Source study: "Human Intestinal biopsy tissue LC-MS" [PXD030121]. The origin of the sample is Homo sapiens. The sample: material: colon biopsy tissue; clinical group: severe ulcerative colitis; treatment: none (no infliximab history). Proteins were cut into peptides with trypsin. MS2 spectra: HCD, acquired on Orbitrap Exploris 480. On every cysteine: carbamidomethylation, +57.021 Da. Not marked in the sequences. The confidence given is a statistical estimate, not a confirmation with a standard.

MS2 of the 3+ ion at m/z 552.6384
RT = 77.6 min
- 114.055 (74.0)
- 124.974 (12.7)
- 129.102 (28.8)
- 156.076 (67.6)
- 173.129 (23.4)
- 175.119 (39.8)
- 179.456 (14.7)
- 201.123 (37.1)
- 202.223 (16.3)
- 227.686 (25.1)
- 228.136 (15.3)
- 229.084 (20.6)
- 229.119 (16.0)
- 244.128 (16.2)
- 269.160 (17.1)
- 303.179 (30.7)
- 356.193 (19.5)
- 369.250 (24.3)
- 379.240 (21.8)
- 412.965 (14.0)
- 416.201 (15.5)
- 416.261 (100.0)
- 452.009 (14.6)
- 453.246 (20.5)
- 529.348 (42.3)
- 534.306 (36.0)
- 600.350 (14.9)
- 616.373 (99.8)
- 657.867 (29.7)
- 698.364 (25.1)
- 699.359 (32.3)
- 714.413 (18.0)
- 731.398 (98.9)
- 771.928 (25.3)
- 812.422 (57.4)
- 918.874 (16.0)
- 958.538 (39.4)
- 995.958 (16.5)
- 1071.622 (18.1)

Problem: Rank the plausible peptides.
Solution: [Acetyl]-ADLDKLNIDSIIQR
Confidence: 0.99
Runners-up: none

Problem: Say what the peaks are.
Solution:
114.055	b1
173.129	internal SI-CO
175.119	y1
201.123	internal SI
228.136	internal LN
229.084	b2
229.119	internal DL
244.128	internal DK
303.179	y2
416.261	y3
529.348	y4
600.350	y10++
616.373	y5
657.867	y11++
698.364	b6
714.413	y12++
731.398	y6
771.928	y13++
812.422	b7
958.538	y8
1071.622	y9